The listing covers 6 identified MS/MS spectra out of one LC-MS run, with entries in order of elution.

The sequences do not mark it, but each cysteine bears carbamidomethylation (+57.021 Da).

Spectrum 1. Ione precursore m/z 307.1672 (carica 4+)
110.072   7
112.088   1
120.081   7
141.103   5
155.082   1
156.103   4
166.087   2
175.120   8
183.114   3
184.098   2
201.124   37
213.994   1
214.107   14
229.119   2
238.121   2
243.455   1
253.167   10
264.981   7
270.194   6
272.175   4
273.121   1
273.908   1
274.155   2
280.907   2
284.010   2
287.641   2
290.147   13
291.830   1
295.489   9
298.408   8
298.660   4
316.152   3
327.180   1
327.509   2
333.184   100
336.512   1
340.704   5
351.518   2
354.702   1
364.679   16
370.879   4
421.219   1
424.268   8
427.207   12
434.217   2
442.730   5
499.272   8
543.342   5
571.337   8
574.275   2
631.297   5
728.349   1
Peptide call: DILRPGFHDR (confidence 0.99)
Cleavages seen: 9 of 9 | Protein match: Son of sevenless homolog 1 (SOS1, Q07889) | Protein positions: 301-310 | Organism: Homo sapiens
Peak annotations: Imm-H (110.072), Imm-R-NH3 (112.088), Imm-F (120.081), int(PG) (155.082), y1 (175.120), a2 (201.124), y3++ (214.107), b2 (229.119), y6+++ (243.455), int(LR) (270.194), y2-NH3 (273.121), y4++ (287.641), y2 (290.147), y7+++ (295.489), y5++ (316.152), y8+++ (333.184), y6++ (364.679), y9+++ (370.879), int(LRPG) (424.268), y3 (427.207), y7-NH3++ (434.217), y7++ (442.730), y8++ (499.272), y4 (574.275), y5 (631.297), y6 (728.349)

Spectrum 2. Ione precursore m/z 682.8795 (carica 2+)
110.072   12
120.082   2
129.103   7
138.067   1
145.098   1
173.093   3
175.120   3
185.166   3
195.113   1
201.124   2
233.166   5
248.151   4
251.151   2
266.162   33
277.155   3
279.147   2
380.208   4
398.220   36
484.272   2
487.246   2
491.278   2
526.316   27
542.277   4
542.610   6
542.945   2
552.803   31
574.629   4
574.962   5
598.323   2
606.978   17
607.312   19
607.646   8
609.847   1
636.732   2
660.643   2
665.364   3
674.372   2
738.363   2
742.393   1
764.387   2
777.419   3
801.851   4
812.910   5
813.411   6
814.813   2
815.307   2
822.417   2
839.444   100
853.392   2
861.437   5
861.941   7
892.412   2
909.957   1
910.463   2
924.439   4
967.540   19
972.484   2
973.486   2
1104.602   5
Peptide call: FIHKPGSYIFR (confidence 0.99)
Cleavages seen: 5 of 10 | Protein match: E3 ubiquitin-protein ligase CBL (CBL, P22681) | Protein positions: 284-294 | Organism: Homo sapiens
Peak annotations: Imm-H (110.072), Imm-F (120.082), y1 (175.120), a2 (233.166), int(IH) (251.151), int(HK) (266.162), int(YI) (277.155), b3-H2O (380.208), b3 (398.220), y8++ (484.272), b4 (526.316), y9++ (552.803), precursor-NH3++ (674.372), y6 (742.393), y7-NH3 (822.417), y7 (839.444), y8 (967.540), y9 (1104.602)

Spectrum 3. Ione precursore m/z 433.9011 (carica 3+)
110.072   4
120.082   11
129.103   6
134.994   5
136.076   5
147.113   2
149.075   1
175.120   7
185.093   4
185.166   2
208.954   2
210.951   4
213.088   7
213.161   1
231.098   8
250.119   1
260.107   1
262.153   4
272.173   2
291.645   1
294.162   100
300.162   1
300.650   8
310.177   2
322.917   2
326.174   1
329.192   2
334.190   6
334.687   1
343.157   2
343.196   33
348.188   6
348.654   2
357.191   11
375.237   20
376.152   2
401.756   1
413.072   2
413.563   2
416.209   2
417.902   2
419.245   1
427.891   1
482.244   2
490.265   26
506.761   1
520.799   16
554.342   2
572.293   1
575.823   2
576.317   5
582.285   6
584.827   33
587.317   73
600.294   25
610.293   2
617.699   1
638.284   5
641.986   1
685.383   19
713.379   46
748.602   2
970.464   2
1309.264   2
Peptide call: MQRPSLPDLSR (confidence 0.99)
Cleavages seen: 9 of 10 | Protein match: WAS/WASL-interacting protein family member 2 (WIPF2, Q8TF74) | Protein positions: 151-161 | Organism: Homo sapiens
Peak annotations: y1 (175.120), int(PS) (185.093), int(PD) (213.088), b2 (260.107), y2 (262.153), b5-H2O++ (291.645), y5++ (294.162), b5++ (300.650), int(LPD) (326.174), b6-H2O++ (348.188), b6++ (357.191), y3 (375.237), b3 (416.209), y4 (490.265), y9++ (520.799), y10-H2O++ (575.823), y10-NH3++ (576.317), b5-H2O (582.285), y10++ (584.827), y5 (587.317), b5 (600.294), a6 (685.383), b6 (713.379)

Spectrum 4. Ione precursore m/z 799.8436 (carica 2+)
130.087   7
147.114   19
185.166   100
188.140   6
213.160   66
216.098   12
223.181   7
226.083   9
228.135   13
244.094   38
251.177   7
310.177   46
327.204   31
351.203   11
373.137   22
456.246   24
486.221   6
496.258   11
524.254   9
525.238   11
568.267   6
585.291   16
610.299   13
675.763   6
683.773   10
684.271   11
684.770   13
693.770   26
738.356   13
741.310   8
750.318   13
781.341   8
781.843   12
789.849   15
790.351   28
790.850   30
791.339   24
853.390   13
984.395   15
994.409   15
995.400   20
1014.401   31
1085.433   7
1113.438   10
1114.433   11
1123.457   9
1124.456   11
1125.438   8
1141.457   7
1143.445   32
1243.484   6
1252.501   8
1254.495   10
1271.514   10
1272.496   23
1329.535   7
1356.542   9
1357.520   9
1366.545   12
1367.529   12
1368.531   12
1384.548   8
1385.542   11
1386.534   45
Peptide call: VLNEECDQ[Deamidated]NWYK (confidence 0.95)
Cleavages seen: 9 of 11 | Protein match: Growth factor receptor-bound protein 2 (GRB2, P62993) | Protein positions: 27-38 | Organism: Homo sapiens
Peak annotations: y1-NH3 (130.087), y1 (147.114), a2 (185.166), b2 (213.160), int(NE-CO) (216.098), int(NE-H2O) (226.083), int(LN) (228.135), int(NE) (244.094), y2 (310.177), b3 (327.204), int(NEE) (373.137), b4 (456.246), int(LNEE) (486.221), y3 (496.258), b5-NH3 (568.267), b5 (585.291), y4 (610.299), y10-H2O++ (684.770), y10++ (693.770), y11-H2O++ (741.310), y11++ (750.318), precursor-NH3++ (791.339), y7 (1014.401), b9-H2O (1085.433), y8-H2O (1125.438), y8 (1143.445), b10-H2O (1271.514), y9 (1272.496), y10-H2O (1368.531), y10 (1386.534)

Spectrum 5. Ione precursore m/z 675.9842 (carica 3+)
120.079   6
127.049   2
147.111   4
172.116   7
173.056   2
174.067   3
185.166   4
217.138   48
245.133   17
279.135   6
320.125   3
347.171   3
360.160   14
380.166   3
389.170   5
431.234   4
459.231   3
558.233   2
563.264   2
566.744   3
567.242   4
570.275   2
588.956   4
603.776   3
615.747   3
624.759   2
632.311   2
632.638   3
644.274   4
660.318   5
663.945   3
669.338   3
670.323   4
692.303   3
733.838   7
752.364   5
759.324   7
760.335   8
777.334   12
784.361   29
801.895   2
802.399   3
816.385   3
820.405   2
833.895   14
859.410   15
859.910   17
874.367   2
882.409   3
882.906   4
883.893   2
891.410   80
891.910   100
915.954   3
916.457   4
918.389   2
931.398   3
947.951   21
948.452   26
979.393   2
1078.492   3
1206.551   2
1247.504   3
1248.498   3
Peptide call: MLDVTM[Oxidation]LQEEKEEQMR (confidence 0.99)
Cleavages seen: 11 of 15 | Protein match: Son of sevenless homolog 1 (SOS1, Q07889) | Protein positions: 553-568 | Organism: Homo sapiens
Peak annotations: a2 (217.138), b2 (245.133), b3 (360.160), a4 (431.234), b4 (459.231), y4 (563.264), y9++ (603.776), y10++ (660.318), y5 (692.303), y11++ (733.838), y12-CH4SO++ (752.364), y12++ (784.361), y13-CH4SO++ (801.895), y13-CH4SO++ isotope (802.399), b7 (820.405), y13++ (833.895), y14-CH4SO++ (859.410), y14-CH4SO++ isotope (859.910), y14-H2O++ (882.409), y14-H2O++ isotope (882.906), y14++ (891.410), y14++ isotope (891.910), y15-CH4SO++ (915.954), y15-CH4SO++ isotope (916.457), y15++ (947.951), b8 (948.452), y8 (1078.492), b10 (1206.551)

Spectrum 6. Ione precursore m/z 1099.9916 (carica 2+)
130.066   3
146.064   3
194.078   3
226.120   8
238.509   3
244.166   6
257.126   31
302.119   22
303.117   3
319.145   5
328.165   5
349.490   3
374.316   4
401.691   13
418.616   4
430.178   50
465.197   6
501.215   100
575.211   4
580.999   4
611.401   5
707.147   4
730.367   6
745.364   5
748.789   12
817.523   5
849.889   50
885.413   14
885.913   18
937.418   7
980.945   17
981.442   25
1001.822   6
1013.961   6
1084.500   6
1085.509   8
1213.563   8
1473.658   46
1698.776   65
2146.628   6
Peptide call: [Acetyl]-MQQAPQPYEFFSEENSPK (confidence 0.90)
Cleavages seen: 6 of 17 | Protein match: Son of sevenless homolog 2 (SOS2, Q07890) | Protein positions: 1-18 | Organism: Homo sapiens
Peak annotations: a1 (146.064), int(PQ) (226.120), y2 (244.166), int(QQ) (257.126), b2 (302.119), int(QQA) (328.165), b3 (430.178), b4 (501.215), y14++ (849.889), y15++ (885.413), y15++ isotope (885.913), y9 (1084.500), y9 isotope (1085.509), y12 (1473.658), y14 (1698.776)

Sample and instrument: The specimen is from Homo sapiens. Protease for the digest: trypsin. Fragmentation by HCD.